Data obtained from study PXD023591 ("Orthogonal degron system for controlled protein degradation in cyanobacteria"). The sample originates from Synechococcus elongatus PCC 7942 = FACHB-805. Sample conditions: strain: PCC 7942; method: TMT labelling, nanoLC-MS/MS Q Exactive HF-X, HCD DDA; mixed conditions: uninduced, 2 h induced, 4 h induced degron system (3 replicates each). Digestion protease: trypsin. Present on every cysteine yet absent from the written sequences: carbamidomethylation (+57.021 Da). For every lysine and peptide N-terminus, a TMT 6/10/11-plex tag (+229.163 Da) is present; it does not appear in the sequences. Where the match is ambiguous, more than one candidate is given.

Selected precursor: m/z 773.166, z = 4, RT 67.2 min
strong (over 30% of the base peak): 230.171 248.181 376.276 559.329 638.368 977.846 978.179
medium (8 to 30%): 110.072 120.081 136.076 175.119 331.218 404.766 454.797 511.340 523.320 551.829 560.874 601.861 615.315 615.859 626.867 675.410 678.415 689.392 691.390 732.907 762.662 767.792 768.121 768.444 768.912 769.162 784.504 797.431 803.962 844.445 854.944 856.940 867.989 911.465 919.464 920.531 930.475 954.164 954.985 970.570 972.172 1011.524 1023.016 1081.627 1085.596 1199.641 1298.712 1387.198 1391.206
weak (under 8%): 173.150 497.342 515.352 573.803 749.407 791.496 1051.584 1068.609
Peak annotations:
y_1 +K: 376.276
y_4^2+ +LYR: 404.766
y_6 +ME: 1068.609
y_8^2+ +AL: 626.867
y_9^2+ +E: 691.390
y_12^2+ +SED: 856.940
y_13^2+ +F: 930.475
y_15^2+ +GQ: 1023.016
y_17^3+ +KE: 844.445
b_1 +T: 331.218
b_3 +ID: 559.329
b_5^2+ +KE: 523.320
b_6^2+ +G: 551.829
b_7^2+ +Q: 615.859
b_8^2+ +F: 689.392
b_9^2+ +S: 732.907
b_10^2+ +E: 797.431
b_11^2+ +D: 854.944
b_12^2+ +E: 919.464
b_13^2+ +A: 954.985
b_14^2+ +L: 1011.524
y_2-NH3: 515.352
y_3-NH3: 678.415
y_4-NH3: 791.496
y_6-NH3: 1051.584
precursor-NH3^4+: 768.912
imm. F: 120.081
imm. Y: 136.076
whole tag: 230.171
precursor-NH3^4+ 13C: 769.162
Interpretation: TIDKEGQFSEDEALMELYRK
Probability: 99%
Modifications: only the fixed ones
Chemical formula: C128[13C]12H224N29[15N]3O43S
Theoretical neutral mass: 3088.6359 Da
Explained intensity: 49%
Cleavages seen: 14 of 19
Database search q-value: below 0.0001
Measured neutral mass: 3088.635 Da
Stretches of unproven order: I2-D3, K4-E5, M15-E16, L17-R19